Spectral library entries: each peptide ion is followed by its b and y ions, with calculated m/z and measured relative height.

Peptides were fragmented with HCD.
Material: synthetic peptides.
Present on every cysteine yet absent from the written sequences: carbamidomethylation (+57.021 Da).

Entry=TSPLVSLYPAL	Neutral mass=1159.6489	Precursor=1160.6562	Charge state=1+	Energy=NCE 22
203.139 (1) (y2), 286.140 (1) (b3), 300.192 (13) (y3), 399.224 (2) (b4), 463.255 (22) (y4), 498.292 (9) (b5), 576.339 (2) (y5), 585.324 (4) (b6),
663.371 (6) (y6), 698.408 (20) (b7), 861.472 (100) (b8), 875.524 (1) (y8), 958.524 (3) (b9), 972.576 (7) (y9), 1029.562 (5) (b10), 1059.609 (1) (y10)

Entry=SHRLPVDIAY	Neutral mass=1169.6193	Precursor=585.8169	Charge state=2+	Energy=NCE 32
182.081 (37) (y1), 225.098 (5) (b2), 253.118 (16) (y2), 296.172 (3) (b5(2+)), 345.706 (5) (b6(2+)), 381.199 (7) (b3), 403.219 (100) (b7(2+)), 459.761 (28) (b8(2+)),
494.283 (8) (b4), 495.280 (12) (b9(2+)), 690.405 (6) (b6), 805.432 (100) (b7), 918.516 (20) (b8), 946.536 (4) (y8), 989.553 (13) (b9)

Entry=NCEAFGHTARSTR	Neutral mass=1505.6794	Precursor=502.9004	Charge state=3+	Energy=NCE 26
275.081 (17) (b2), 346.196 (3) (y6(2+)), 404.123 (7) (b3), 414.725 (2) (y7(2+)), 443.236 (19) (y8(2+)), 475.161 (2) (b4), 516.770 (30) (y9(2+)), 552.289 (67) (y10(2+)),
616.810 (100) (y11(2+)), 696.826 (15) (y12(2+))

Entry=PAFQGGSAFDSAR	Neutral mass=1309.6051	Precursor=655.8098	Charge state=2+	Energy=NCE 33
169.097 (89) (b2), 175.119 (13) (y1), 246.156 (2) (y2), 316.166 (30) (b3), 333.188 (43) (y3), 444.224 (14) (b4), 448.215 (8) (y4), 498.231 (2) (y10(2+)),
501.246 (1) (b5), 571.765 (3) (y11(2+)), 595.283 (10) (y5), 666.321 (11) (y6), 753.353 (9) (y7), 810.374 (23) (y8), 867.396 (100) (y9), 978.432 (22) (b10),
995.454 (39) (y10), 1142.522 (32) (y11), 1213.560 (17) (y12)

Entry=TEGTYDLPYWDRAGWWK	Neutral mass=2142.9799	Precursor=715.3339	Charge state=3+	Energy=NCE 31
147.113 (12) (y1), 231.098 (70) (b2), 288.119 (15) (b3), 333.192 (15) (y2), 389.167 (6) (b4), 402.219 (1) (y6(2+)), 459.733 (1) (y7(2+)), 519.271 (2) (y3),
552.772 (7) (y8(2+)), 576.293 (4) (y4), 634.304 (5) (y9(2+)), 647.330 (4) (y5), 682.830 (100) (y10(2+)), 739.372 (47) (y11(2+)), 796.886 (31) (y12(2+)), 803.431 (12) (y6),
878.418 (39) (y13(2+)), 918.458 (10) (y7), 928.941 (12) (y14(2+)), 957.452 (91) (y15(2+)), 1021.973 (5) (y16(2+)), 1104.537 (11) (y8), 1267.601 (8) (y9), 1364.653 (46) (y10),
1477.738 (2) (y11), 1592.765 (1) (y12)

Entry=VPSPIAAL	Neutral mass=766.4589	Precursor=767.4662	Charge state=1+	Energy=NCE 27
197.128 (14) (b2), 274.176 (8) (y3), 284.160 (12) (b3), 484.313 (100) (y5), 494.297 (45) (b5), 565.334 (85) (b6), 571.345 (21) (y6), 636.372 (79) (b7),
668.398 (33) (y7)

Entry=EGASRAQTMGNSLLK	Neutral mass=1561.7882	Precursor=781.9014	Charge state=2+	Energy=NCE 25
147.113 (58) (y1), 260.197 (74) (y2), 460.313 (32) (y4), 496.266 (29) (y9(2+)), 595.765 (59) (b12(2+)), 652.307 (33) (b13(2+)), 700.337 (43) (b7), 708.849 (34) (b14(2+)),
717.380 (55) (y14(2+)), 932.425 (59) (b9), 991.524 (29) (y9), 1190.522 (39) (b12), 1303.606 (100) (b13), 1416.690 (92) (b14)

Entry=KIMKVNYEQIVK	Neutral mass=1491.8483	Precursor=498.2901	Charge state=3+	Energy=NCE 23
147.113 (17) (y1), 242.186 (5) (b2), 246.181 (8) (y2), 300.699 (3) (b5(2+)), 373.227 (4) (b3), 447.240 (2) (y7(2+)), 501.322 (2) (b4), 503.773 (3) (b8(2+)),
560.822 (14) (y9(2+)), 567.802 (15) (b9(2+)), 600.390 (5) (b5), 616.366 (8) (y5), 624.344 (16) (b10(2+)), 626.342 (63) (y10(2+)), 673.879 (6) (b11(2+)), 682.884 (100) (y11(2+)),
779.430 (12) (y6), 893.473 (10) (y7), 992.541 (6) (y8)

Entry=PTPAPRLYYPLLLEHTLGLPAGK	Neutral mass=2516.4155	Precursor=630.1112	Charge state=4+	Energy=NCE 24
147.113 (1) (y1), 199.108 (29) (b2), 204.134 (1) (y2), 367.198 (1) (b4), 372.224 (3) (y4), 447.264 (3) (y9(2+)), 485.308 (1) (y5), 486.961 (1) (y14(3+)),
511.785 (1) (y10(2+)), 530.285 (1) (b9(2+)), 542.330 (2) (y6), 568.327 (1) (y11(2+)), 587.994 (1) (b15(3+)), 621.677 (1) (b16(3+)), 624.869 (1) (y12(2+)), 635.353 (1) (b11(2+)),
655.414 (2) (y7), 678.379 (1) (b18(3+)), 691.895 (1) (b12(2+)), 717.749 (2) (y19(3+)), 729.938 (2) (y14(2+)), 741.428 (1) (y20(3+)), 773.779 (100) (y21(3+)), 807.462 (6) (y22(3+)),
811.469 (5) (y15(2+)), 893.520 (1) (y9), 1022.563 (1) (y10), 1135.647 (1) (y11)

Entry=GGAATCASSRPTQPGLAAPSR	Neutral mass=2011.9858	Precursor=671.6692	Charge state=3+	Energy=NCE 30
175.119 (5) (y1), 186.087 (29) (b3), 257.124 (14) (b4), 358.172 (10) (b5), 359.204 (14) (y3), 384.722 (17) (y8(2+)), 430.241 (9) (y4), 501.278 (18) (y5),
669.368 (18) (y13(2+)), 712.884 (43) (y14(2+)), 748.402 (61) (y15(2+)), 756.865 (7) (b16(2+)), 768.436 (40) (y8), 828.418 (100) (y16(2+)), 878.942 (69) (y17(2+)), 914.460 (18) (y18(2+)),
1245.564 (8) (b13)

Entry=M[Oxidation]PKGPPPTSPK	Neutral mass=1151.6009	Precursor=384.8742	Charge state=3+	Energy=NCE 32
147.113 (15) (y1), 244.166 (83) (y2), 245.095 (7) (b2), 264.136 (58) (b5(2+)), 312.662 (18) (b6(2+)), 313.679 (6) (y6(2+)), 331.198 (39) (y3), 361.189 (2) (b7(2+)),
373.190 (8) (b3), 430.212 (55) (b4), 432.245 (20) (y4), 503.290 (2) (y10(2+)), 527.265 (46) (b5), 529.298 (100) (y5), 626.351 (34) (y6), 723.404 (2) (y7),
780.425 (6) (y8)

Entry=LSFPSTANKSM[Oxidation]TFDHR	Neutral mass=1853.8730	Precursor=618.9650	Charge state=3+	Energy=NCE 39
175.119 (34) (y1), 201.123 (15) (b2), 312.178 (100) (y2), 427.205 (4) (y3), 574.273 (5) (y4), 576.267 (5) (y9(2+)), 611.785 (3) (y10(2+)), 662.309 (4) (y11(2+)),
675.321 (7) (y5), 705.825 (3) (y12(2+)), 754.352 (4) (y13(2+)), 818.404 (2) (b8), 822.356 (4) (y6), 909.388 (10) (y7), 1037.483 (2) (y8)